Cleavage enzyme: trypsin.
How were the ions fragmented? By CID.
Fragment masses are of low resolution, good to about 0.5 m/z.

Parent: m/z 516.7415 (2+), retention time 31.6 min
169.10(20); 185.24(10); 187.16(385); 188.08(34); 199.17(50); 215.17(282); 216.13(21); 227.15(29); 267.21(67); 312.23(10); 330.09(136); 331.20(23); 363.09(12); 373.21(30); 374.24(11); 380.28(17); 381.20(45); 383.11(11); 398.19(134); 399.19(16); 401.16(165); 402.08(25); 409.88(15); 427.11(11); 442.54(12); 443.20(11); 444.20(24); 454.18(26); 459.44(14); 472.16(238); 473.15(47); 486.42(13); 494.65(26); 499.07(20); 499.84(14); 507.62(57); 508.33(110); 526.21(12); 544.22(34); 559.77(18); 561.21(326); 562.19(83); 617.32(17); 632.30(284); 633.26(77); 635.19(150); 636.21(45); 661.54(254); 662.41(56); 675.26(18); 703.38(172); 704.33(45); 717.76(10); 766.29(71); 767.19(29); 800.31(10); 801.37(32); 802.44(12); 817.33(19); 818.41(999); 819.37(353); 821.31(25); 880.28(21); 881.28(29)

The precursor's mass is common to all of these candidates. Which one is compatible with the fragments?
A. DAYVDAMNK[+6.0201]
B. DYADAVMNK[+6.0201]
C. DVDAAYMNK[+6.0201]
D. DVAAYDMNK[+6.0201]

C, namely DVDAAYMNK[+6.0201]. Per candidate, the matched b and y ions number 7 for A, 6 for B, 15 for C and 10 for D.

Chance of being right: 0.99
Peak identities:
a2	187.16
b2	215.17
y2	267.21
b3	330.09
a4	373.21
y3-NH3	381.20
y3	398.19
y3 isotope	399.19
b4	401.16
b4 isotope	402.08
a5	444.20
b5-H2O	454.18
b5	472.16
b5 isotope	473.15
y4-NH3	544.22
y4	561.21
y4 isotope	562.19
y5	632.30
y5 isotope	633.26
b6	635.19
b6 isotope	636.21
y6	703.38
y6 isotope	704.33
b7	766.29
b7 isotope	767.19
y7-NH3	801.37
y7-NH3 isotope	802.44
y7	818.41
y7 isotope	819.37
b8	880.28